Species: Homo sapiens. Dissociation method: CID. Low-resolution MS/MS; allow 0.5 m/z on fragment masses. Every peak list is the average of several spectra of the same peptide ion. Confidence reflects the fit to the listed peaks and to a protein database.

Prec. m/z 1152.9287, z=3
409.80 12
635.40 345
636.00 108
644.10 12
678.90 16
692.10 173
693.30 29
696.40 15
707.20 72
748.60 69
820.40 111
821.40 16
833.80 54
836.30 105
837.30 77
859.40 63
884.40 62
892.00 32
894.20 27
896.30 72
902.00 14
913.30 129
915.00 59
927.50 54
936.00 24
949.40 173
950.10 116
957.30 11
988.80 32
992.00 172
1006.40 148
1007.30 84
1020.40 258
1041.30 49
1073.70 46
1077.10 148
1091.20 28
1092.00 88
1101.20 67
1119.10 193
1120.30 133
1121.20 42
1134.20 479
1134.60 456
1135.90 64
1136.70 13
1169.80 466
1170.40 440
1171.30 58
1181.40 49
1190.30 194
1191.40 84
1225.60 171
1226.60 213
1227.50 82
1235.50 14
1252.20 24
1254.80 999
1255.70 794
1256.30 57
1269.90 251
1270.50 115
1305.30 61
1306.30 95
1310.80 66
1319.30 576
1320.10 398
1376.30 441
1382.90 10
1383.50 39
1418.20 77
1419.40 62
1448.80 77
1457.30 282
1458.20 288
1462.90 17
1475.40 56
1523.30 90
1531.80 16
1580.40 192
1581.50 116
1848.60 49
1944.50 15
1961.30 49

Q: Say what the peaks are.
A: y11++ at 635.40 | y12++ at 692.10 | b6 at 707.20 | y13++ at 748.60 | b7 at 820.40 | b7 M+1 at 821.40 | b16-H2O++ at 859.40 | y8-NH3 at 896.30 | y8 at 913.30 | b8 at 949.40 | y17++ at 992.00 | b9 at 1006.40 | b9 M+1 at 1007.30 | y18++ at 1020.40 | y20++ at 1134.20 | y21++ at 1169.80 | b11 at 1190.30 | b11 M+1 at 1191.40 | y22++ at 1226.60 | y23++ at 1254.80 | y24++ at 1319.30 | y26++ at 1457.30 | y28++ at 1580.40

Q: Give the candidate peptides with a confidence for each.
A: ALIDMYIEGIADLGEMILLLPVC(+57.02)PPEEKDAK
ID confidence: 0.99